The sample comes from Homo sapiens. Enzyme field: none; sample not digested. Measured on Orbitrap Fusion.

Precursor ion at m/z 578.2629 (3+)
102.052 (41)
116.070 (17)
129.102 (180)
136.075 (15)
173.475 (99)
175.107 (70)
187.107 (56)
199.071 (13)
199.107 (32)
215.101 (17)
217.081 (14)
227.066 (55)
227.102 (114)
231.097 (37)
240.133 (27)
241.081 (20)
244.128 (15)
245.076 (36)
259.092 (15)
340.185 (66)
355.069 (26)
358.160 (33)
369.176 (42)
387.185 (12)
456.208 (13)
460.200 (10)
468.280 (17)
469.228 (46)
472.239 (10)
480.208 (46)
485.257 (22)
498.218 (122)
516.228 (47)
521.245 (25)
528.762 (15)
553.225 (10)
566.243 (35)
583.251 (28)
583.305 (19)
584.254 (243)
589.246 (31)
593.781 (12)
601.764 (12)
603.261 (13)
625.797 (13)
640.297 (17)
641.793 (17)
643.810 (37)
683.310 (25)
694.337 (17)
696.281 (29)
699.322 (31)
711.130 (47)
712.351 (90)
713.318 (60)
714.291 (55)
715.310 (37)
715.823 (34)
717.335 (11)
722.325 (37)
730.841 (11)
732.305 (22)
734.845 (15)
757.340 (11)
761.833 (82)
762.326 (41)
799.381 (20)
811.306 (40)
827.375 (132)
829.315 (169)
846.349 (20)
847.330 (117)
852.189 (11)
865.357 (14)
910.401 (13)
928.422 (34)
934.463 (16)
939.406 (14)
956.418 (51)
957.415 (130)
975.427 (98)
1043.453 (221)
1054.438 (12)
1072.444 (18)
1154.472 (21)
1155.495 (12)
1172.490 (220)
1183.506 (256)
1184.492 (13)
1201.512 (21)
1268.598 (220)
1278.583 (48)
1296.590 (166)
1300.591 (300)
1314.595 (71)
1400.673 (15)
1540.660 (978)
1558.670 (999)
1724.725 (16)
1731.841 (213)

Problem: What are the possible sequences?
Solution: EEKESEDKPEIEDVG 99%

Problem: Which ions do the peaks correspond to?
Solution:
1558.670  b13
1540.660  b13-18
1183.506  b10-18
584.254  PEIED internal
829.315  b7-18
1296.590  b11-18
957.415  b8-18
498.218  b4-18
847.330  b7
227.102  PE internal
975.427  b8
1314.595  b11
175.107  y2
340.185  PEI internal
713.318  b12-18(2+)
187.107  DV-28 internal
227.066  ED-18 internal
714.291  b6-18
516.228  b4
469.228  PEIE internal
369.176  b3-18
231.097  a2
722.325  b12(2+)
245.076  ED internal
358.160  IED internal
199.107  PE-28 internal
732.305  b6
1201.512  b10
241.081  b2-18
215.101  DV internal
468.280  KPEI internal
244.128  DK internal
259.092  b2
217.081  ES internal
1184.492  b10-17
199.071  ES-18 internal
603.261  b5
387.185  b3
460.200  SEDK internal

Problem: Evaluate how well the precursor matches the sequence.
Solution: Against the calculated m/z of 578.2635, the error is -1.0 ppm.

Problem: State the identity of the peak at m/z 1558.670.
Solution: The peak at m/z 1558.670 is the ion b13, which here means the first 13 residues (EEKESEDKPEIED), charge 1+.

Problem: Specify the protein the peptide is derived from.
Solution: Heat shock protein HSP 90-alpha (HSP90AA1, P07900), residues 248 to 262.